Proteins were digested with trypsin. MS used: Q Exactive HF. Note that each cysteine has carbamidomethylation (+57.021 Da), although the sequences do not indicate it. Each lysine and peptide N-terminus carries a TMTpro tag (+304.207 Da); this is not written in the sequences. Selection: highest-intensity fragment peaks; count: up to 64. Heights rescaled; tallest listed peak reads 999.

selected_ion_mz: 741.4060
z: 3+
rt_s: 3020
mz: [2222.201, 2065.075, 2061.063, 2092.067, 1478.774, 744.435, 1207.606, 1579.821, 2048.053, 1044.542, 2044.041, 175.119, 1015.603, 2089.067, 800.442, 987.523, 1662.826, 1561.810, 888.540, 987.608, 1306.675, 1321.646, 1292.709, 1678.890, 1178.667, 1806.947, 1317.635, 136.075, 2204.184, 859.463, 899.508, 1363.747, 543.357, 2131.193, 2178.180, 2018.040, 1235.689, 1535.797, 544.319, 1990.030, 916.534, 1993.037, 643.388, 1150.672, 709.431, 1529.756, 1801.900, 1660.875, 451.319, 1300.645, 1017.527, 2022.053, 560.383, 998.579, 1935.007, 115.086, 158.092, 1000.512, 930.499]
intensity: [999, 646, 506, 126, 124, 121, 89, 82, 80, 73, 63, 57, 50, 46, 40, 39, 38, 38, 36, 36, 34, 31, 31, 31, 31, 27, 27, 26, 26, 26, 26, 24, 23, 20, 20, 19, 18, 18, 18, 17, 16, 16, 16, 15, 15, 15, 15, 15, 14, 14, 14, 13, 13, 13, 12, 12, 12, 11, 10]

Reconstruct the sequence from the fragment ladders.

Precursor m/z 741.4060 at 3+ works out to 2221.196 Da neutral mass.

y ions in order from the C-terminus, measured from water plus a proton (19.018):
y1 175.119: +156.101 = R
y 544.319: +369.200 = an unresolved gap
y 643.388: +99.069 = V
y 744.435: +101.047 = T
y 859.463: +115.028 = D
y 930.499: +71.036 = A
y 987.523: +57.024 = G
y 1044.542: +57.019 = G
y 1207.606: +163.064 = Y
y 1306.675: +99.069 = V
y 1662.826: +356.151 = an unresolved gap
The whole peptide (MH+) lies 559.38 above the last y ion, matching possibly R + V, after taking off the terminal +304.21

b series from the N-terminal end, starting value H+ (1.007):
b2 560.383: +559.376 = possibly R + V, after taking off the terminal +304.21
b 916.534: +356.151 = an unresolved gap
b 1015.603: +99.069 = V
b 1178.667: +163.064 = Y
b 1235.689: +57.022 = G
b 1292.709: +57.020 = G
b 1363.747: +71.038 = A
b 1478.774: +115.027 = D
b 1579.821: +101.047 = T
b 1678.890: +99.069 = V
b 1806.947: +128.057 = Q
b 1935.007: +128.060 = Q
Last b ion to whole peptide (MH+, less water): 269.19 = possibly L/I + R

Joining the ladders at b 1935.007 and y 175.119: 113.08 = L/I

Combined: {559.376}{356.151}VYGGADTVQQLR. These steps give only the mass of each gap. L is written for L/I.

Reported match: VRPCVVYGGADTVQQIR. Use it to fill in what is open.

- (tmtpro)-VR: calculated 559.377, observed 559.376
- PC(cam)V: calculated 356.152, observed 356.151
Total: 2221.196 Da calculated, 2221.196 Da from the precursor.

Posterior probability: 99%
Annotated peaks:
y1 175.119
y4 544.319
y5 643.388
y6 744.435
y7 859.463
y8 930.499
y9 987.523
y10 1044.542
y11 1207.606
y12 1306.675
y15 1662.826
b2 560.383
b5 916.534
b6 1015.603
b7 1178.667
b8 1235.689
b9 1292.709
b10 1363.747
b11 1478.774
b12 1579.821
b13 1678.890
b14 1806.947
b15 1935.007
y1-NH3 158.092
y16-NH3 1801.900
b2-NH3 543.357
b4-NH3 800.442
b5-NH3 899.508
b6-NH3 998.579
b12-H2O 1561.810
b13-H2O 1660.875
a5 888.540
a6 987.608
a7 1150.672
precursor 2222.201
imm(Y) 136.075